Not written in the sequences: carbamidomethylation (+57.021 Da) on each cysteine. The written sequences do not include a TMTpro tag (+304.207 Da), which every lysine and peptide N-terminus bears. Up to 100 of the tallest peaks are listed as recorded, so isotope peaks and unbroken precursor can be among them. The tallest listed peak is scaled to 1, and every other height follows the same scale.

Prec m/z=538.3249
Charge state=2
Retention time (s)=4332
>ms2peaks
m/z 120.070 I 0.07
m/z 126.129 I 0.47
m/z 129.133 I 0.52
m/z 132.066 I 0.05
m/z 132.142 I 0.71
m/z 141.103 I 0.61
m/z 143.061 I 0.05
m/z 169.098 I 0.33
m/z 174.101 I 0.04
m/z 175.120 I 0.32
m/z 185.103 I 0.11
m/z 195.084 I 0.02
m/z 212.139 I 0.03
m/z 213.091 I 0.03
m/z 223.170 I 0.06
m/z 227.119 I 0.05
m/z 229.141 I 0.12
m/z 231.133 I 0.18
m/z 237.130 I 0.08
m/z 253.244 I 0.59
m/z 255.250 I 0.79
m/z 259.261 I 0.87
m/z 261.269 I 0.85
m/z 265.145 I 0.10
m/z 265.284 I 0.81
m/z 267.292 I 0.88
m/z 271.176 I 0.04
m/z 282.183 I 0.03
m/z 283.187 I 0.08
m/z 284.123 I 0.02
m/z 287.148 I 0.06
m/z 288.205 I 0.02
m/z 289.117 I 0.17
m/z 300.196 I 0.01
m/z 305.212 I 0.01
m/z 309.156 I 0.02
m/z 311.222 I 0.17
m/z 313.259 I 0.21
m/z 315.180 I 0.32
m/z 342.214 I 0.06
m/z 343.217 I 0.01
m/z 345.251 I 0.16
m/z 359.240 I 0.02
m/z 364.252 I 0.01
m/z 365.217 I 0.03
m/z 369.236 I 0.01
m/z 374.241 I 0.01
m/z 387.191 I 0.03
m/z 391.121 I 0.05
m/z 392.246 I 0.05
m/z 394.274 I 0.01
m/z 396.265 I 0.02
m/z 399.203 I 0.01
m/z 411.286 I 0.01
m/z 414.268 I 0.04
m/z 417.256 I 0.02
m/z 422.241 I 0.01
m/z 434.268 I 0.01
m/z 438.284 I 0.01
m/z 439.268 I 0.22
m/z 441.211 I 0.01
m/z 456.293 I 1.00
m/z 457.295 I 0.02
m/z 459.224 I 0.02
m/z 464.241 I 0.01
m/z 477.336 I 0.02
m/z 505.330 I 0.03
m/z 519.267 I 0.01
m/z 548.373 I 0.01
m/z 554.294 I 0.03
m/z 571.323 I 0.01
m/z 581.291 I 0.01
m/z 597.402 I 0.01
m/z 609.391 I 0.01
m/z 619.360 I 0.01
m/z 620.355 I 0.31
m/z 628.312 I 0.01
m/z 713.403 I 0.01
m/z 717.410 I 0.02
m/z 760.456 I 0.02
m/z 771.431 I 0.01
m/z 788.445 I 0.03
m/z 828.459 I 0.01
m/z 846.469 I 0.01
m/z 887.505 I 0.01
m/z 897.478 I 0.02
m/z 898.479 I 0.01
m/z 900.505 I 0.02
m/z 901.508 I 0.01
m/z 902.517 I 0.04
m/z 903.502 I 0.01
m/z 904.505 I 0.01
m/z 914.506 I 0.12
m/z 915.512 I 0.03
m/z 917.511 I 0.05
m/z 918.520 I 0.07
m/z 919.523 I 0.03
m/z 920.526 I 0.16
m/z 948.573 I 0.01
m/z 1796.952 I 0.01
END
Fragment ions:
ion	m/z
y1	175.120
y2	288.205
y4	456.293
y5	571.323
b1	392.246
b2	505.330
b3	620.355
b5	788.445
y2-NH3	271.176
y4-H2O	438.284
y4-NH3	439.268
y5-NH3	554.294
a1	364.252
a2	477.336
a5	760.456
cleaved tag	305.212
reporter	126.129
reporter	129.133
reporter	132.142
y4 M+1	457.295
Possible identities: {"SLDAPLR": 0.40, "SLDALPR": 0.20, "another sequence or form": 0.40}
These differ by one swap of neighbours.

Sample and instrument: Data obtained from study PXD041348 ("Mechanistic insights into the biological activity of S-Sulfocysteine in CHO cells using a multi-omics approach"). The origin of the sample is Cricetulus griseus. The proteins were cleaved with trypsin. Instrument = timsTOF Pro.